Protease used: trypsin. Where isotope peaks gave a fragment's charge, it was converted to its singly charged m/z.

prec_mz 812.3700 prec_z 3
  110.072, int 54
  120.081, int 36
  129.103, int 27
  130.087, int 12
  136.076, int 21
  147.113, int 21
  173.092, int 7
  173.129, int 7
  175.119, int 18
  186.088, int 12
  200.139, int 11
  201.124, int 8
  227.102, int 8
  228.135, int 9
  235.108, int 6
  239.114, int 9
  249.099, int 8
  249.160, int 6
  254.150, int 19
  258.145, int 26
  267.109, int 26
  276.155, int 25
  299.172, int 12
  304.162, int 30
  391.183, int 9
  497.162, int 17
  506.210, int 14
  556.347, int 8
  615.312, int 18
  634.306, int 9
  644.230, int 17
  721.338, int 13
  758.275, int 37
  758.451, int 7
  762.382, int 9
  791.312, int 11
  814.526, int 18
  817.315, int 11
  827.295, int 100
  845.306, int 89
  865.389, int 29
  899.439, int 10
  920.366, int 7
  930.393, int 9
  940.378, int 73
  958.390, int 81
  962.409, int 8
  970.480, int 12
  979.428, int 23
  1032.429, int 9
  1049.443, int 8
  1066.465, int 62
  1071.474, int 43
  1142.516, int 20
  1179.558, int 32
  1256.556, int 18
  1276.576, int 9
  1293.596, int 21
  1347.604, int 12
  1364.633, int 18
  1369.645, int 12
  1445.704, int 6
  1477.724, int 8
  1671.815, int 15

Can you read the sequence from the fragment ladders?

Precursor neutral mass is 2434.088 Da (m/z 812.3700, charge state 3+).

y ladder from the C-terminus, baseline water + proton = 19.018:
y1 147.113: +128.095 = K
y2 276.155: +129.042 = E
y3 391.183: +115.028 = D
y4 506.210: +115.027 = D
y5 634.306: +128.096 = K
y6 721.338: +87.032 = S
y8 865.389: +144.051 = a gap that may be G + S (this step gives no order)
y9 979.428: +114.039 = N
y10 1066.465: +87.037 = S
y11 1179.558: +113.093 = L/I
y12 1293.596: +114.038 = N
y13 1364.633: +71.037 = A
y14 1477.724: +113.091 = L/I
From the last y ion to the intact peptide (MH+): 957.37 = an open gap

With a proton (1.007) as the starting point, the b ladder from the N-terminus reads:
b2 267.109: +266.102 = a gap that may be E + H (this step gives no order)
b4 497.162: +230.053 = possibly D + D
b5 644.230: +147.068 = F
b6 758.275: +114.045 = N
b7 845.306: +87.031 = S
b8 958.390: +113.084 = L/I
b9 1071.474: +113.084 = L/I
b10 1142.516: +71.042 = A
b11 1256.556: +114.040 = N
b12 1369.645: +113.089 = L/I

These singly charged ions give only part of the sequence: (266.102 Da)(230.053 Da)FNSLLANLSN(144.051 Da)SKDDEK. L stands for leucine or isoleucine, which have the same mass.

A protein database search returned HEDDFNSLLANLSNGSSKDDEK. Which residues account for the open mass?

HE accounts for the 266.102 gap (calc. 266.102).
DD accounts for the 230.053 gap (calc. 230.054).
GS accounts for the 144.051 gap (calc. 144.053).
Whole peptide: calculated 2434.088 Da, measured 2434.088.

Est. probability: 0.99
Fragment ions:
| m/z | ion |
|---|---|
| 147.113 | y1 |
| 276.155 | y2 |
| 391.183 | y3 |
| 506.210 | y4 |
| 634.306 | y5 |
| 721.338 | y6 |
| 865.389 | y8 |
| 979.428 | y9 |
| 1066.465 | y10 |
| 1179.558 | y11 |
| 1293.596 | y12 |
| 1364.633 | y13 |
| 1477.724 | y14 |
| 267.109 | b2 |
| 497.162 | b4 |
| 644.230 | b5 |
| 758.275 | b6 |
| 845.306 | b7 |
| 958.390 | b8 |
| 1071.474 | b9 |
| 1142.516 | b10 |
| 1256.556 | b11 |
| 1369.645 | b12 |
| 129.103 | y1-18 |
| 130.087 | y1-17 |
| 258.145 | y2-18 |
| 962.409 | y9-17 |
| 1049.443 | y10-17 |
| 1276.576 | y12-17 |
| 1347.604 | y13-17 |
| 249.099 | b2-18 |
| 827.295 | b7-18 |
| 940.378 | b8-18 |
| 239.114 | a2 |
| 817.315 | a7 |
| 930.393 | a8 |
| 173.129 | int(SL-28) |
| 186.088 | int(AN) |
| 200.139 | int(NL-28) |
| 201.124 | int(SL) |
| 228.135 | int(NL) |
| 299.172 | int(LAN) |
| 110.072 | H immonium |
| 120.081 | F immonium |